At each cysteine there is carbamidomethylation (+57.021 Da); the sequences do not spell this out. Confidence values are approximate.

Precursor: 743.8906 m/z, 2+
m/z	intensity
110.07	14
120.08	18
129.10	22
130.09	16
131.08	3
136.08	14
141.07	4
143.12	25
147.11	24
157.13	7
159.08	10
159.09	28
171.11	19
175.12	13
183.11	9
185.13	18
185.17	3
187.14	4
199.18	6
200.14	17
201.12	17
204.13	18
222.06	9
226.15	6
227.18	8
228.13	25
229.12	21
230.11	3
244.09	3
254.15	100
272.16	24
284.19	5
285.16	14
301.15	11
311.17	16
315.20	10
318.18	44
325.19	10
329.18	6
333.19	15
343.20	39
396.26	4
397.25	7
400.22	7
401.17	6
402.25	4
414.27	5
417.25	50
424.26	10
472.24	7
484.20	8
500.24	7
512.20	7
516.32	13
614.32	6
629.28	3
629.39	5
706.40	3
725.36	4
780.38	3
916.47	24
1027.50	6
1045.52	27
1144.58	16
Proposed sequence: GTIAVEGS(fo)DLVVNGK
Confidence in the match: 0.85
Elemental formula: C63H107N17O24; Error: -0.6 ppm; Bonds covered: 11 of 14; Protein match: Glyceraldehyde-3-phosphate dehydrogenase (GPD, Q8WZN0); Measured neutral mass: 1485.767 Da; Residues the ladder does not order: G1-T2, G7-D9
Assignments:
- y1-H2O, 129.10
- y1-NH3, 130.09
- a2, 131.08
- b2-H2O, 141.07
- int AV-CO, 143.12
- y1, 147.11
- int IA-CO, 157.13
- b2, 159.08
- int AV, 171.11
- int IA, 185.13
- int VE-CO, 201.12
- y2, 204.13
- int VE, 229.12
- b3-H2O, 254.15
- b3, 272.16
- y3-NH3, 301.15
- a4, 315.20
- y3, 318.18
- b4-H2O, 325.19
- b4, 343.20
- y4-NH3, 400.22
- int VEGS(fo), 401.17
- y4, 417.25
- b5-H2O, 424.26
- y5, 516.32
- y6, 629.39
- y9, 916.47
- y10-H2O, 1027.50
- y10, 1045.52
- y11, 1144.58

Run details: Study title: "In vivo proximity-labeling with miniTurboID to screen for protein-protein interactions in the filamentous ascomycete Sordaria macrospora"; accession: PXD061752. The sample was obtained from Sordaria macrospora. Experimental condition: material: mycelium, biotin affinity-enriched proteins; medium: Biomalt maize medium. The digest was prepared with trypsin. Tandem mass spectra were obtained on Q Exactive HF. Multiply charged fragments may be listed at their singly charged m/z, since the data were charge-deconvoluted.